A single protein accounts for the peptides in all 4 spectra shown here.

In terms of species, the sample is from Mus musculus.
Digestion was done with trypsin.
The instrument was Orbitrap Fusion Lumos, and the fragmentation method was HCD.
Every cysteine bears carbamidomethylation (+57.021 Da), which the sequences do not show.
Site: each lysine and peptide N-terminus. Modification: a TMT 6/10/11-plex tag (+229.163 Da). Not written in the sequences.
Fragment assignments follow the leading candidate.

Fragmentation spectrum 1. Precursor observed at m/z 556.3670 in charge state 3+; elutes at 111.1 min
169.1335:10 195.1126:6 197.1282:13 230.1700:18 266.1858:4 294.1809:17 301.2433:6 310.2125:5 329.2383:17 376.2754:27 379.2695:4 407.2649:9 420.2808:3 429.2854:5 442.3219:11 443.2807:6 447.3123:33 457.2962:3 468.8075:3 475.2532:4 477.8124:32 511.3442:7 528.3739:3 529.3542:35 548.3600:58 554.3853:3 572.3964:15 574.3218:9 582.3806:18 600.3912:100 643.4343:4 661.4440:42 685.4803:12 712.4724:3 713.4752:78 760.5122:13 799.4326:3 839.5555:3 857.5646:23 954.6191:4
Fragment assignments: 376.2754 is y1+ +K; 447.3123 is y2+ +A; 548.3600 is y3+ +T; 661.4440 is y4+ +L; 760.5122 is y5+ +V; 857.5646 is y6+ +P; 429.2854 is y6++; 954.6191 is y7+ +P; 477.8124 is y7++; 329.2383 is b1+ +V; 442.3219 is b2+ +I; 529.3542 is b3+ +S; 600.3912 is b4+ +A; 713.4752 is b5+ +I; 643.4343 is y4-H2O+; 839.5555 is y6-H2O+; 420.2808 is y6-H2O++; 468.8075 is y7-H2O++; 511.3442 is b3-H2O+; 582.3806 is b4-H2O+; 301.2433 is a1+; 572.3964 is a4+; 685.4803 is a5+; 169.1335 is PV-CO internal; 195.1126 is PP internal; 197.1282 is PV internal; 294.1809 is PPV internal; 310.2125 is PVL internal; 407.2649 is IPPV internal; 230.1700 is whole tag
What it could be:
1. VISAIPPVLTAK: near certain

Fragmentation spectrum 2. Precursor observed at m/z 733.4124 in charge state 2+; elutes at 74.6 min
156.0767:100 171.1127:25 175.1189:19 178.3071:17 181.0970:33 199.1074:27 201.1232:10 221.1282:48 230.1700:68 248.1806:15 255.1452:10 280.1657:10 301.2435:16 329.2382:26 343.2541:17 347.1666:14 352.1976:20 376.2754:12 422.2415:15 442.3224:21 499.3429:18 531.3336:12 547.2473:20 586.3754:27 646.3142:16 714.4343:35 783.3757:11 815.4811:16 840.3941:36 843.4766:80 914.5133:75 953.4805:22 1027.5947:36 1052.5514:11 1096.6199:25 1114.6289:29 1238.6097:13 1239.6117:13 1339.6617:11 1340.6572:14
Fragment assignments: 156.0767 is y1+ +H; 255.1452 is y2+ +V; 352.1976 is y3+ +P; 329.2382 is b1+ +V; 442.3224 is b2+ +L; 499.3429 is b3+ +G; 586.3754 is b4+ +S; 714.4343 is b5+ +Q; 843.4766 is b6+ +E; 914.5133 is b7+ +A; 1027.5947 is b8+ +L; 1114.6289 is b9+ +S; 1096.6199 is b9-H2O+; 301.2435 is a1+; 815.4811 is a6+; 171.1127 is LG internal; 201.1232 is LS internal; 230.1700 is whole tag
What it could be:
1. VLGSQEALSPVH: near certain

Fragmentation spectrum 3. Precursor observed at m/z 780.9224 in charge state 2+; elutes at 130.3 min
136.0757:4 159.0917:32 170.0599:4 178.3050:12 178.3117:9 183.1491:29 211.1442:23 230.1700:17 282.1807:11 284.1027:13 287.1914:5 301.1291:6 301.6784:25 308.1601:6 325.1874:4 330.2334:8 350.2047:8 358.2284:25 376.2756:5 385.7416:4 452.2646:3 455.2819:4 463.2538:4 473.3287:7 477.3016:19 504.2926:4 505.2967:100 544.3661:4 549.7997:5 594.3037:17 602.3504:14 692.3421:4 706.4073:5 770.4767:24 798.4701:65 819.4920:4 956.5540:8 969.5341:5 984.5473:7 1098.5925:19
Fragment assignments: 463.2538 is y4+; 287.1914 is b1+ +G; 358.2284 is b2+ +A; 505.2967 is b3+ +F; 602.3504 is b4+ +P; 798.4701 is b6+ +PV; 984.5473 is b7+ +W; 1098.5925 is b8+ +N; 330.2334 is a2+; 477.3016 is a3+; 770.4767 is a6+; 956.5540 is a7+; 183.1491 is PL-CO internal; 211.1442 is PL internal; 282.1807 is PLA internal; 301.1291 is WN internal; 325.1874 is NPL internal; 594.3037 is PPVWN internal; 136.0757 is imm. Y; 159.0917 is imm. W; 230.1700 is whole tag
What it could be:
1. GAFPPVWNPLAY: near certain

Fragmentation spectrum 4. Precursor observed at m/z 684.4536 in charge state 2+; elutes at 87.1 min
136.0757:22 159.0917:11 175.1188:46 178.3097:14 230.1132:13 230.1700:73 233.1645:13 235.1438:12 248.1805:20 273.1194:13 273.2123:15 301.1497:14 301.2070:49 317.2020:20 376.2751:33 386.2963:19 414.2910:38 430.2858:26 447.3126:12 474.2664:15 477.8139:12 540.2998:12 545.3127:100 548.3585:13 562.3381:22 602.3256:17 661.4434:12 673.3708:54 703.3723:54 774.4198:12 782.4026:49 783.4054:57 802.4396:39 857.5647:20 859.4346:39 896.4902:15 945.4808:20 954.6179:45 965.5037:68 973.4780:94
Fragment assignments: 376.2751 is y1+ +K; 447.3126 is y2+ +A; 548.3585 is y3+ +T; 661.4434 is y4+ +L; 857.5647 is y6+ +PV; 954.6179 is y7+ +P; 477.8139 is y7++; 301.2070 is b1+ +A; 414.2910 is b2+ +I; 430.2858 is y2-NH3+; 273.2123 is a1+; 386.2963 is a2+; 230.1700 is whole tag
What it could be:
1. AIPPVLTAK: near certain

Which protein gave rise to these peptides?
Amine oxidase [flavin-containing] A (Maoa, Q64133).

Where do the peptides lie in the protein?
GAFPPVWNPLAY (110-121), VISAIPPVLTAK (269-280), AIPPVLTAK (272-280), VLGSQEALSPVH (380-391).

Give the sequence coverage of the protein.
That is 36 of 526 residues, so 7%.